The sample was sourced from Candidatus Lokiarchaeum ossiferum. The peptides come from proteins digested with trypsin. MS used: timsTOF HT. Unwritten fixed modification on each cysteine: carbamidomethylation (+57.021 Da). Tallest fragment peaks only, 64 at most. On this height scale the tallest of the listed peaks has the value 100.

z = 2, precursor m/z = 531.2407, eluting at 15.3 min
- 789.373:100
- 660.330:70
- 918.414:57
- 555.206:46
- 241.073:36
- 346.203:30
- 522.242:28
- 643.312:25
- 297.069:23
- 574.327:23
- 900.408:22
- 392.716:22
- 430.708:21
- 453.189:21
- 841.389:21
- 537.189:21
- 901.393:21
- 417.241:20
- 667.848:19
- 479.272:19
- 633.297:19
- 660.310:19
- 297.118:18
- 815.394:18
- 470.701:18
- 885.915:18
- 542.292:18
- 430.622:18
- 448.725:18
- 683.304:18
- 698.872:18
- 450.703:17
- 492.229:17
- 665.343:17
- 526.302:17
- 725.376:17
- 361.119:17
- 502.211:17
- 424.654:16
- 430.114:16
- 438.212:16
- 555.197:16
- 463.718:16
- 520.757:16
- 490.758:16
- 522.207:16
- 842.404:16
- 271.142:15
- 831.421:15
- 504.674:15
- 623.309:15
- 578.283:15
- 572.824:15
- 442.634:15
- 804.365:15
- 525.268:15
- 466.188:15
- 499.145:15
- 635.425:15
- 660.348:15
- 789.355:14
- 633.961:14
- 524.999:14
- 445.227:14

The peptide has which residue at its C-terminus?
K = lysine.

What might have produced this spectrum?
(ac)-TEEENAAQK, 95%

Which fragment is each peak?
| m/z | ion |
|---|---|
| 346.203 | y3 |
| 417.241 | y4 |
| 660.330 | y6 |
| 789.373 | y7 |
| 918.414 | y8 |
| 643.312 | y6-NH3 |
| 900.408 | y8-H2O |
| 901.393 | y8-NH3 |
| 450.703 | y8-H2O²⁺ |
| 522.242 | prec-H2O²⁺ |

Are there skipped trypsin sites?
No, none.

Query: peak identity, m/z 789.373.
The signal at m/z 789.373 corresponds to y7, namely the last 7 residues (EENAAQK), charge 1+.

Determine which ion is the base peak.
m/z 789.373, ion y7, the last 7 residues (EENAAQK), charge 1+.

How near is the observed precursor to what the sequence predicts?
Theory gives m/z 531.2409; the error is then -0.4 ppm.